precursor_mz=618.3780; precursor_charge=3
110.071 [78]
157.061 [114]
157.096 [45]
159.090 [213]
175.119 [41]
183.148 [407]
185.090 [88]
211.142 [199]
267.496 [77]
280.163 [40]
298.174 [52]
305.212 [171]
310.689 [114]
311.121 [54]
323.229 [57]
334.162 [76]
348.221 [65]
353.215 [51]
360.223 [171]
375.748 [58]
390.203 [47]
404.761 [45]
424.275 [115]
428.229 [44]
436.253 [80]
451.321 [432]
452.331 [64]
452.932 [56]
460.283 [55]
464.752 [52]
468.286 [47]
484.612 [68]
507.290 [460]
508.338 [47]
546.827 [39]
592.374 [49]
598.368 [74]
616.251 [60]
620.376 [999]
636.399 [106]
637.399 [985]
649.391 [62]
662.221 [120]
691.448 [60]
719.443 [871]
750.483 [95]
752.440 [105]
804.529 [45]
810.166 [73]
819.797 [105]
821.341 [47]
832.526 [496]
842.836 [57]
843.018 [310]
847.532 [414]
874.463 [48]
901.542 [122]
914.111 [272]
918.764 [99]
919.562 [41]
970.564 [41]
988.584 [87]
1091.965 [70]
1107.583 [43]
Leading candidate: (+304.21)-MALVLSSPLWK(+304.21)
Certainty: 99%
Chemical formula: C75[13C]14H147N15[15N]4O20S
Bond coverage: 10 of 10
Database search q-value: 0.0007
Protein's organism: Homo sapiens
Neutral mass: 1852.112 Da
Stretches of unproven order: none
Fragment ions: 157.096 -> int(SP-CO), 159.090 -> immonium W, 183.148 -> int(PL-CO), 185.090 -> int(SP), 211.142 -> int(PL), 298.174 -> int(SPL), 305.212 -> tag ion, 310.689 -> y2-NH3^2+, 375.748 -> y3^2+, 424.275 -> y4^2+, 436.253 -> b1, 451.321 -> y1, 507.290 -> b2, 592.374 -> a3, 620.376 -> b3, 637.399 -> y2, 691.448 -> a4, 719.443 -> b4, 750.483 -> y3, 804.529 -> a5, 832.526 -> b5, 847.532 -> y4, 901.542 -> b6-H2O, 919.562 -> b6, 988.584 -> b7-H2O

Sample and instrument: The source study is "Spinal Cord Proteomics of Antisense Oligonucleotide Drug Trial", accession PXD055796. The analysed material came from Homo sapiens. The sample: run type: fraction series; material: spinal cord tissue; extract: high-pH reversed-phase peptide fraction; fraction: 62. Enzyme: trypsin. Data were collected with HCD fragmentation on Orbitrap Astral.